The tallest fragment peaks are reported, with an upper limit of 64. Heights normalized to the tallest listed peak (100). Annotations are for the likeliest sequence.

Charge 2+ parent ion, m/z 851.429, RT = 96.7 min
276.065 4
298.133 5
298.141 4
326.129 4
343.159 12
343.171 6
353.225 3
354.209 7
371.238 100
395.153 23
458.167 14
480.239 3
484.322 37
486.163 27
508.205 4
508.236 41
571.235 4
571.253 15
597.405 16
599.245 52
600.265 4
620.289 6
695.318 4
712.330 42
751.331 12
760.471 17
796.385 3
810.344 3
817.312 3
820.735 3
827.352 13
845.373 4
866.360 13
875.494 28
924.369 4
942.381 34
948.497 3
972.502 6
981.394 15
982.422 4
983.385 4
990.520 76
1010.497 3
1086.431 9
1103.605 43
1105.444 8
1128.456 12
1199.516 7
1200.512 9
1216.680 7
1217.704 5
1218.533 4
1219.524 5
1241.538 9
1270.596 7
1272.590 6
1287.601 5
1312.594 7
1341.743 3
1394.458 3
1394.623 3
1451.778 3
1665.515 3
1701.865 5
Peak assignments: 371.24 y3 +PVR, 484.32 y4 +I, 597.41 y5 +I, 760.47 y6 +Y, 875.49 y7 +D, 990.52 y8 +D, 1103.61 y9 +L, 1216.68 y10 +L, 326.13 b3 +(pyro)-QVD, 486.16 b4 +C(cam), 599.25 b5 +L, 712.33 b6 +L, 827.35 b7 +D, 942.38 b8 +D, 1105.44 b9 +Y, 1218.53 b10 +I, 353.23 y3-H2O, 354.21 y3-NH3, 972.50 y8-H2O, 924.37 b8-H2O, 1200.51 b10-H2O, 298.14 a3, 458.17 a4, 571.25 a5, 276.07 int(DC(cam))
Hits: {"(pyro)-QVDC(cam)LLDDYIIPVR": "99%"}
Modified residues: cyclisation to pyroglutamate on the N-terminus and carbamidomethylation on C4; Formula: C76H120N18O24S; Calculated monoisotopic mass: 1700.8444 Da; Backbone bonds with an ion: 9 of 13; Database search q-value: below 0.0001; Precursor neutral mass: 1700.843 Da; Residues the ladder does not order: Q1-D3, P12-R14

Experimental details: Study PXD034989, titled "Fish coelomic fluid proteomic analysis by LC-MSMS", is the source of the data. Peptides were produced with trypsin as the protease. The data come from timsTOF Pro.